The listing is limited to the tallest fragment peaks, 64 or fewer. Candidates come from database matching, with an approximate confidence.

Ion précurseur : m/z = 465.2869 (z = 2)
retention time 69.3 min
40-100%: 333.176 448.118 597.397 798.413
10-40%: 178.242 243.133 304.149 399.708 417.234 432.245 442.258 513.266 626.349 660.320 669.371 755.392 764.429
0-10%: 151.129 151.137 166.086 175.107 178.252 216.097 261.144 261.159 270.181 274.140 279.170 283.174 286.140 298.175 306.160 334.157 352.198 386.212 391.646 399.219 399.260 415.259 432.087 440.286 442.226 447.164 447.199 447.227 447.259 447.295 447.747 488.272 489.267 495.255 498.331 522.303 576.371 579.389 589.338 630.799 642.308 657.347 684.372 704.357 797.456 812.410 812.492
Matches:
#1 ALLTVVSQV (confidence 0.70)
Observed mass: 928.559 Da
Assigned peaks:
y3: 333.176
b4: 399.260
y4: 432.245
b5: 498.331
b6-H2O: 579.389
b6: 597.397
b8: 812.492

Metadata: The analysed material came from Homo sapiens. Immunopeptidome study searching for HLA class I ligands derived from upstream open reading frames (uORFs) in malignant and benign tissues to find tumor-associated antigens. This deposit holds only benign CD34-enriched hematopoietic progenitor cells from five donors, each measured in 3 to 5 technical replicate injections. Sample details: material: CD34-enriched hematopoietic progenitor cells from mobilized blood; clinical group: benign (no hematological malignancy); extract: HLA class I peptides (W6/32 immunoaffinity); method: nano-LC-MS/MS, Orbitrap Fusion Lumos, CID, positive. The workflow contained no protease digestion step. Precursor fragmentation: CID.